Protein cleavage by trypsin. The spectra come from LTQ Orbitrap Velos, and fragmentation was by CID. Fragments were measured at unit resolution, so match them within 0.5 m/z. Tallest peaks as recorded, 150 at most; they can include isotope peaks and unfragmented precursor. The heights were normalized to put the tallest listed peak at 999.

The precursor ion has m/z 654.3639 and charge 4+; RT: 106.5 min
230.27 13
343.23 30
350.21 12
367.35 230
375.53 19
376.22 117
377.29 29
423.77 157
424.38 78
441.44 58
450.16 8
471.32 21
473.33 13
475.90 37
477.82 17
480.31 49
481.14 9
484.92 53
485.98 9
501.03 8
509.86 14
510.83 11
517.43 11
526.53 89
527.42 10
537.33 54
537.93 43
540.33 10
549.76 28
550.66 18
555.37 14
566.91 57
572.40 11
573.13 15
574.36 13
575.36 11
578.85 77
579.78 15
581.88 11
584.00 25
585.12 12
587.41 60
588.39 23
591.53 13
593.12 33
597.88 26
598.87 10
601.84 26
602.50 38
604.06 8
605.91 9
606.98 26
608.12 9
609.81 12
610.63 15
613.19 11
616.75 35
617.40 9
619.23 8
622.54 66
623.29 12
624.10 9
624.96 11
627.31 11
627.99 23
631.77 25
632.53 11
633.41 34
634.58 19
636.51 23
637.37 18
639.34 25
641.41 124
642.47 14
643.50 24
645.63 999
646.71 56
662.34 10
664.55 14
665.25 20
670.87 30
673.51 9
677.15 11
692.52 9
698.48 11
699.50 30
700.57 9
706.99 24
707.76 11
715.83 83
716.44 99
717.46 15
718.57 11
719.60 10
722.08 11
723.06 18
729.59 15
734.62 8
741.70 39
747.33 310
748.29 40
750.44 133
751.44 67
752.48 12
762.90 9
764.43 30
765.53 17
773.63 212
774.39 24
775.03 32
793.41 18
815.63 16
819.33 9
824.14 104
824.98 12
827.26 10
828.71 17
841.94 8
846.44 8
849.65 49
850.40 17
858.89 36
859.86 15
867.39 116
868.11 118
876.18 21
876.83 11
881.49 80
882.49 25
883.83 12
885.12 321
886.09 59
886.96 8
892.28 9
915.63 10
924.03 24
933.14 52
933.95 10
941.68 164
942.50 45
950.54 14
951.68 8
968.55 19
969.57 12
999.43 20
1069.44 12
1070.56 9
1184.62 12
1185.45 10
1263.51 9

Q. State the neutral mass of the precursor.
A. It comes to 2613.426 Da, via (m/z − 1.00728) × 4.

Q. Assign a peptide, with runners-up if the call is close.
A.
- (+229.16)-IPFYMSTDC(+125.05)ENLLK(+229.16)K(+229.16) | near certain

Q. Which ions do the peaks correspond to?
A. 376.22 y1, 367.35 y2++, 423.77 y3++, 715.83 y7++, 773.63 y8++, 824.14 y9++, 867.39 y10++, 343.23 b1, 587.41 b3, 750.44 b4, 881.49 b5, 885.12 b12++, 526.53 b7-H2O++, 941.68 b13++ or y4-H2O, 377.29 y1 isotope, 588.39 b3 isotope, 751.44 b4 isotope, 882.49 b5 isotope

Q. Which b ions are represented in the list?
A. b1, b3, b4, b5 and b12.